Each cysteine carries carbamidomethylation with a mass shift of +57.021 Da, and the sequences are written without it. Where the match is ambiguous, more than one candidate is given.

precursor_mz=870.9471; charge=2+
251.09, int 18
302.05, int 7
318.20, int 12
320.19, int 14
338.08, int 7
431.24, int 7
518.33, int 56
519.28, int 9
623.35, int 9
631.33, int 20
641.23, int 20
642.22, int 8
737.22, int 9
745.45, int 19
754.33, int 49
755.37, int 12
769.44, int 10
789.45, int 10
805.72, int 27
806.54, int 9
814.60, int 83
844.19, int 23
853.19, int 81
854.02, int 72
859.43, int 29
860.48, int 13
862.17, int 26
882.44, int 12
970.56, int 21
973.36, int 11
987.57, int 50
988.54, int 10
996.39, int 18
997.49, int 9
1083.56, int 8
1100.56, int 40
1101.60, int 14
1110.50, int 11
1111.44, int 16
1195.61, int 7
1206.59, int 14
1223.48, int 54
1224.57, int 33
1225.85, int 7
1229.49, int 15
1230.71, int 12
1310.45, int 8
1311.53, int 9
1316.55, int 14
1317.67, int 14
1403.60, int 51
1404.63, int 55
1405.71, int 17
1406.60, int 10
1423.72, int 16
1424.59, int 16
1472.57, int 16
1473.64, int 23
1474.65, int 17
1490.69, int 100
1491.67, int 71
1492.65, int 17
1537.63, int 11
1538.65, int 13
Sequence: IHSSSEIQNNISLNGK
Probability correct: 0.99
Calculated mass: 1739.8802 Da
Explained intensity: 74%
Cleavages seen: 14 of 15
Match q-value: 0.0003
Protein match: Protein TANC2 (TANC2, Q9HCD6)
Protein's organism: Homo sapiens
Neutral mass: 1739.880 Da
Residues the ladder does not order: G15-K16
Peak assignments:
* 318.20 = y3
* 431.24 = y4
* 518.33 = y5
* 631.33 = y6
* 745.45 = y7
* 859.43 = y8
* 987.57 = y9
* 1100.56 = y10
* 1229.49 = y11
* 1316.55 = y12
* 1403.60 = y13
* 1490.69 = y14
* 814.60 = y15 2+
* 251.09 = b2
* 338.08 = b3
* 641.23 = b6
* 754.33 = b7
* 882.44 = b8
* 996.39 = b9
* 1110.50 = b10
* 1223.48 = b11
* 1310.45 = b12
* 1423.72 = b13
* 1537.63 = b14
* 769.44 = b14 2+
* 1083.56 = y10-NH3
* 1473.64 = y14-NH3
* 320.19 = b3-H2O
* 623.35 = b6-H2O
* 1206.59 = b11-NH3
* 1195.61 = a11
* 862.17 = prec-H2O 2+
* 519.28 = y5 13C
* 642.22 = b6 13C
* 755.37 = b7 13C
* 860.48 = y8 13C
* 988.54 = y9 13C
* 997.49 = b9 13C
* 1101.60 = y10 13C
* 1224.57 = b11 13C
* 1317.67 = y12 13C
* 1404.63 = y13 13C
* 1424.59 = b13 13C
* 1474.65 = y14-NH3 13C
* 1491.67 = y14 13C

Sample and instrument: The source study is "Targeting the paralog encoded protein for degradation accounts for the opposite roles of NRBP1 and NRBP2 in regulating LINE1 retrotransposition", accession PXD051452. The biological source of the sample is Homo sapiens. Recorded for this sample: strain: MCF-7; material: cells; extract: immunoprecipitate, in-gel trypsin digest. The protease used was trypsin. Fragments were measured at unit resolution, so match them within 0.5 m/z.